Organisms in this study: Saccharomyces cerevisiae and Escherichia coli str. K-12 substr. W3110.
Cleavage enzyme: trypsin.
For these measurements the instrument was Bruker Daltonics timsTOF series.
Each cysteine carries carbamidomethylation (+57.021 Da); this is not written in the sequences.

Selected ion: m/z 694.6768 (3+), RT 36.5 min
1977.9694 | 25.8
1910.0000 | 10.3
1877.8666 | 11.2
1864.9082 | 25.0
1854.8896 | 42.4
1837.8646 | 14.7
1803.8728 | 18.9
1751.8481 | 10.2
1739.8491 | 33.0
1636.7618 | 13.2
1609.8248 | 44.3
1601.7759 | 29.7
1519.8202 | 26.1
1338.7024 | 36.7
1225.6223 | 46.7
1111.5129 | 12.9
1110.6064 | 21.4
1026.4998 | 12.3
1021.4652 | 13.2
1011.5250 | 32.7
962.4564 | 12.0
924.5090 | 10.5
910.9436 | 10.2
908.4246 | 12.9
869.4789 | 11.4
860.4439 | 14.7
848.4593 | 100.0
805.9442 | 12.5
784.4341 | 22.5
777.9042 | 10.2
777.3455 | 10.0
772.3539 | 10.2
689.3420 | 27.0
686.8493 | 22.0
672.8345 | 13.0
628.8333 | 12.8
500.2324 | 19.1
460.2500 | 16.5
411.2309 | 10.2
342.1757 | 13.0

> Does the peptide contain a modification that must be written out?
No, none to report.

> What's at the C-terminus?
Arginine, i.e. R.

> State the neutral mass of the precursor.
2081.009 Da, obtained as 3 × (m/z − 1.00728).

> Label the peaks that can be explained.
{"460.2500": "y4", "848.4593": "y7", "1011.5250": "y8", "1110.6064": "y9", "1225.6223": "y10", "1338.7024": "y11", "1609.8248": "y14", "1854.8896": "y16", "342.1757": "b3", "1837.8646": "y16-17"}

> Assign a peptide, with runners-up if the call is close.
1. NLNMGDVIDVYPYKGEVR, 99%

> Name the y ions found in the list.
y4, y7, y8, y9, y10, y11, y14 and y16.

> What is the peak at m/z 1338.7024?
For m/z 1338.7024, the assignment is y11: the last 11 residues (IDVYPYKGEVR), charge 1+.

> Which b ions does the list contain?
b3.

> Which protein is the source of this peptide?
Aconitate hydratase B (acnB, P36683, Escherichia coli), residues 300 to 317.